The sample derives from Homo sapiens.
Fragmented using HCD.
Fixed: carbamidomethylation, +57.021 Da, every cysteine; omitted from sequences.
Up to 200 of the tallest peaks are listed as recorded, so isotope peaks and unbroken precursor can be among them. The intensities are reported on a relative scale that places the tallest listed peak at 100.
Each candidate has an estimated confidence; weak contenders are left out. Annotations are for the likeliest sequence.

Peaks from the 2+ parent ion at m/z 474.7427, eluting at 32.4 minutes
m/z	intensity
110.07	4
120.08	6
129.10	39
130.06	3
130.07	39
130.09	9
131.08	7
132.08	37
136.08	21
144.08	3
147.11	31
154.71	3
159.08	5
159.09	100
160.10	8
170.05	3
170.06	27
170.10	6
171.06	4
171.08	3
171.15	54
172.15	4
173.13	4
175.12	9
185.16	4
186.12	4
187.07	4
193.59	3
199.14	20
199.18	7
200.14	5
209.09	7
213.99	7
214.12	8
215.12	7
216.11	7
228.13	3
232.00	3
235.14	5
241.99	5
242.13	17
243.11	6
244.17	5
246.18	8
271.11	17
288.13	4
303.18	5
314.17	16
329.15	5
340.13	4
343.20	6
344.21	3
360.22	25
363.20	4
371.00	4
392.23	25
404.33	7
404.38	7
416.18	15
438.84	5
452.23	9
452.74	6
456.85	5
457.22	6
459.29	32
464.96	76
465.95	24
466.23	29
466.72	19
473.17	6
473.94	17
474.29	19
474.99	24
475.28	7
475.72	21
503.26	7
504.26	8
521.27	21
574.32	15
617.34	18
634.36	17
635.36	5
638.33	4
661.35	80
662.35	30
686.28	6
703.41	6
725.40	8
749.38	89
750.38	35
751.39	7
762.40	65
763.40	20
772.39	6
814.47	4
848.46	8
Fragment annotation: y1 147.11 | y2 246.18 | y3 360.22 | y4 459.29 | y5 574.32 | y6 661.35 | y7 762.40 | b2 288.13 | y1-H2O 129.10 | y1-NH3 130.09 | y3-NH3 343.20 | b6-NH3 686.28 | parent-NH3^2+ 466.23 | DVN internal 329.15 | SDVN internal 416.18 | W immonium 159.09 | W immonium 13C 160.10 | y6 13C 662.35 | y7 13C 763.40
Sequences that fit:
* WTSDVNVK, 99%
PTMs: none; Formula: C42H65N11O14; Calculated mass: 947.4712 Da; Precursor error: -0.4 ppm